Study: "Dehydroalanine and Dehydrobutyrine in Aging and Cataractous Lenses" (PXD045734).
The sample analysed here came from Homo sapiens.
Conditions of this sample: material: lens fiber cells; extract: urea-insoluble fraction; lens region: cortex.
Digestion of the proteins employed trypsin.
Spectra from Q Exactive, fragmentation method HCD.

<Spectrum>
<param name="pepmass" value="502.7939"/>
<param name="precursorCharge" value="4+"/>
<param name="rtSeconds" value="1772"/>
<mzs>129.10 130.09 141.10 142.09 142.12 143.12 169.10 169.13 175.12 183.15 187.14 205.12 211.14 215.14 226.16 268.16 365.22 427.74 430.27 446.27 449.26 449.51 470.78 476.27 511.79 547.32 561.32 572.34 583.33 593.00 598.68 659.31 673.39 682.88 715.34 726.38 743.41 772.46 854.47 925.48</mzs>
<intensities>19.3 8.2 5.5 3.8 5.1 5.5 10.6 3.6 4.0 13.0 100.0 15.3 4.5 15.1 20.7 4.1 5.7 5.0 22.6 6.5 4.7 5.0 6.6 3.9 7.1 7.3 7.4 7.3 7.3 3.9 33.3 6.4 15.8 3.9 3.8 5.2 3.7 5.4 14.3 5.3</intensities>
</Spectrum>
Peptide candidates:
- TIPITREEKPAVTAAPK(cm)K - 35%
Peak identities: 187.14 (a2) | 598.68 (y16+++) | 430.27 (y3) | 226.16 (int KP) | 129.10 (y1-H2O) | 673.39 (y6) | 215.14 (b2) | 183.15 (int IP-CO) | 169.10 (int PA) | 130.09 (y1-NH3) | 572.34 (y5) | 583.33 (b10++) | 470.78 (y9++) | 141.10 (int PA-CO) | 772.46 (y7) | 726.38 (int PITREE) | 449.51 (y16++++ 13C) | 449.26 (y16++++) | 211.14 (int IP) | 268.16 (int PAV)